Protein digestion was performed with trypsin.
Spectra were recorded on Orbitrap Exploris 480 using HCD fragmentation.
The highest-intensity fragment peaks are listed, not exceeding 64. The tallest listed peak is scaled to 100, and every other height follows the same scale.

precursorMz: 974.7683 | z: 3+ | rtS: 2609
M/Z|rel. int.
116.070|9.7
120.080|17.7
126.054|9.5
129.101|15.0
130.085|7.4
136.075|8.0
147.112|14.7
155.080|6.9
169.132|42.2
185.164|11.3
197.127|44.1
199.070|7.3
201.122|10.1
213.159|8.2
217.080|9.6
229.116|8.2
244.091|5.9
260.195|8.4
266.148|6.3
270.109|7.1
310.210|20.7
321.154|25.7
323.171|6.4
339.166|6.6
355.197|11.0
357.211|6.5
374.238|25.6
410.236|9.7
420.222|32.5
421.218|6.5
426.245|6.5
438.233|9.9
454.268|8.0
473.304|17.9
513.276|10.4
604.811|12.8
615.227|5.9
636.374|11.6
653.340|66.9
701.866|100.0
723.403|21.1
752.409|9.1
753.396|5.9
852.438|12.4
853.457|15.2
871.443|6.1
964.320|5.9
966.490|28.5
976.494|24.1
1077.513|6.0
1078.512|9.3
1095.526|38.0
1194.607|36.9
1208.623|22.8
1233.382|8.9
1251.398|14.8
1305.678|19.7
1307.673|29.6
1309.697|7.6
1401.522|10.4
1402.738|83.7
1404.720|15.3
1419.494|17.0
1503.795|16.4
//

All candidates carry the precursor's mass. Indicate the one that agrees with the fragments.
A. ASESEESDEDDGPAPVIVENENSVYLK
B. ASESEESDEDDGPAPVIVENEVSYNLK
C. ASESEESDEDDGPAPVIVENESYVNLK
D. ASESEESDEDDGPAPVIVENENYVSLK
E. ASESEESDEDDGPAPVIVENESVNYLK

C; ASESEESDEDDGPAPVIVENESYVNLK.

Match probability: 99%
Peaks accounted for: 1095.526 is y9, 1194.607 is y10, 1307.673 is y11, 966.490 is y8, 374.238 is y3, 723.403 is y6, 310.210 is PVI internal, 473.304 is y4, 1419.494 is b14, 1503.795 is y13, 129.101 is y1-H2O, 1251.398 is b12, 147.112 is y1, 852.438 is y7, 636.374 is y5, 1078.512 is y9-NH3, 752.409 is y13²⁺, 1233.382 is b12-H2O, 260.195 is y2, 136.075 is imm. Y, 130.085 is y1-NH3, 270.109 is b3-H2O, 357.211 is y3-NH3, 323.171 is GPAP internal, 266.148 is PAP internal, 1077.513 is y9-H2O, 964.320 is b9, 615.227 is b6-H2O